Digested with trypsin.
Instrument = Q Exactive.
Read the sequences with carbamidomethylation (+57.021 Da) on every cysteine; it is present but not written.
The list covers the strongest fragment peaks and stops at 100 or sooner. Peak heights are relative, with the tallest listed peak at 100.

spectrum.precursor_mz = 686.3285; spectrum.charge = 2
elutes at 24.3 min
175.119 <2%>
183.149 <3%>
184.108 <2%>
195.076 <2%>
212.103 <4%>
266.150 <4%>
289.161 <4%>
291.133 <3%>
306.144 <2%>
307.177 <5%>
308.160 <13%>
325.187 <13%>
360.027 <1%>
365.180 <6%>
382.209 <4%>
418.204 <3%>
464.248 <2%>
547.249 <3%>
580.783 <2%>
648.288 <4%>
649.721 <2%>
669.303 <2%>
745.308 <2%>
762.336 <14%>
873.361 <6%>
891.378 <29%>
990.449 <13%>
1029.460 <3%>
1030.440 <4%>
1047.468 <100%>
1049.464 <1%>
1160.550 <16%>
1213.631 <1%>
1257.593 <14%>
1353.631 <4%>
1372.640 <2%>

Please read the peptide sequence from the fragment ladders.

The 2+ precursor at m/z 686.3285 corresponds to a neutral mass of 1370.642 Da.

We read the y series from the C-terminus, starting from water plus a proton (19.018):
y1 175.119: +156.101 = R
y2 289.161: +114.042 = N
y3 418.204: +129.043 = E
y4 547.249: +129.045 = E
y5 648.288: +101.039 = T
y6 762.336: +114.048 = N
y7 891.378: +129.042 = E
y8 990.449: +99.071 = V
y9 1047.468: +57.019 = G
y10 1160.550: +113.082 = L/I
y11 1257.593: +97.043 = P
Gap between the last y ion and the whole peptide (MH+): 114.06 = N

Series: b; read from: N-terminus; start: a proton (1.007):
b2 212.103: +211.096 = a gap that fits N + P (order open)
b3 325.187: +113.084 = L/I
b4 382.209: +57.022 = G

So the match is NPIGVENTEENR, and its mass works out to 1370.643 Da. Telling L from I takes more than these masses.

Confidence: high
Identified fragments: [(175.119, "y1"), (184.108, "a2"), (195.076, "b2-NH3"), (212.103, "b2"), (289.161, "y2"), (307.177, "b3-H2O"), (308.160, "b3-NH3"), (325.187, "b3"), (365.180, "b4-NH3"), (382.209, "b4"), (418.204, "y3"), (464.248, "b5-NH3"), (547.249, "y4"), (580.783, "y10²⁺"), (648.288, "y5"), (745.308, "y6-NH3"), (762.336, "y6"), (873.361, "y7-H2O"), (891.378, "y7"), (990.449, "y8"), (1029.460, "y9-H2O"), (1030.440, "y9-NH3"), (1047.468, "y9"), (1160.550, "y10"), (1257.593, "y11")]